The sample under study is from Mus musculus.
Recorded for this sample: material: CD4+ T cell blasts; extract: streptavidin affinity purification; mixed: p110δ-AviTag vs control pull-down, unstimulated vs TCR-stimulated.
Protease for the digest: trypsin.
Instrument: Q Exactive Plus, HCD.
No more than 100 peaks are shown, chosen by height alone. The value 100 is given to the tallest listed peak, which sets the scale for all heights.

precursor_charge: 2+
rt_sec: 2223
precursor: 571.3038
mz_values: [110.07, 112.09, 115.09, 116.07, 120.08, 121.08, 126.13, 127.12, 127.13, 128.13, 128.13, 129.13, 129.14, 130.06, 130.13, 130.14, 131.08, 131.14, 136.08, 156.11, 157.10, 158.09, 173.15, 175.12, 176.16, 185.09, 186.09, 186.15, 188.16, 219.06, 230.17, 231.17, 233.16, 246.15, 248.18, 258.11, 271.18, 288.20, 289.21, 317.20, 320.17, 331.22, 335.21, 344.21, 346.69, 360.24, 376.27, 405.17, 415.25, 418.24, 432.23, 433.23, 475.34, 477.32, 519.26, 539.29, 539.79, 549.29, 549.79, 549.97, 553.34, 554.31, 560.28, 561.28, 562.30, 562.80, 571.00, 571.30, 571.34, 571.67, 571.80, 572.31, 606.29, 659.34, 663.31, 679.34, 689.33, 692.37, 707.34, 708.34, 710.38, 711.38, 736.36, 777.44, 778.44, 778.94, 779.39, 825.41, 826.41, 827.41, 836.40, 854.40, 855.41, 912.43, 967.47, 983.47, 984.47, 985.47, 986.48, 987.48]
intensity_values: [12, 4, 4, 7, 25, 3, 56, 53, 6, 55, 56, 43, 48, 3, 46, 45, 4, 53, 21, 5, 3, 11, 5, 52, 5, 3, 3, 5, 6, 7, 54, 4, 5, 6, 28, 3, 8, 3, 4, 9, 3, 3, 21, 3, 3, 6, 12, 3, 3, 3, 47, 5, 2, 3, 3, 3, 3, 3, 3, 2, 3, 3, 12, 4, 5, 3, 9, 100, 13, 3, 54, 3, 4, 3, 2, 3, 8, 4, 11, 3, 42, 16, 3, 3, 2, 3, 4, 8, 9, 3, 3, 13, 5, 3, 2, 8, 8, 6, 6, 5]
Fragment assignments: 112.09 is imm. R-17; 120.08 is imm. F; 121.08 is imm. F 13C; 126.13 is reporter ion; 127.12 is reporter ion; 127.13 is reporter ion; 128.13 is reporter ion; 128.13 is reporter ion; 129.13 is reporter ion; 129.14 is reporter ion; 130.13 is reporter ion; 130.14 is reporter ion; 131.14 is reporter ion; 158.09 is y_1-17; 175.12 is y_1; 230.17 is intact tag; 231.17 is intact tag 13C; 271.18 is y_2-17; 288.20 is y_2; 289.21 is a_1; 317.20 is b_1; 346.69 is y_6-18(2+); 418.24 is y_3-17; 432.23 is b_2; 433.23 is b_2 13C; 519.26 is b_3; 562.30 is precursor-18(2+); 562.80 is precursor-18(2+) 13C; 571.30 is precursor(2+); 571.80 is precursor(2+) 13C; 572.31 is precursor(2+) 13C2; 606.29 is b_4; 689.33 is b_5-18; 692.37 is y_6-18; 707.34 is b_5; 708.34 is b_5 13C; 710.38 is y_6; 711.38 is y_6 13C; 825.41 is y_7; 826.41 is a_6; 827.41 is a_6 13C; 836.40 is b_6-18; 854.40 is b_6; 855.41 is b_6 13C
Likeliest peptide: [TMT6plex]-SN[Deamidated]SSTFIR
How sure: 0.99
Molecular formula: C46[13C]4H81N12[15N]O17
Precursor mass error: -4.2 ppm
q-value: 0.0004
Taxon: Mus musculus
Precursor neutral mass: 1140.593 Da
Order not shown by the fragments: none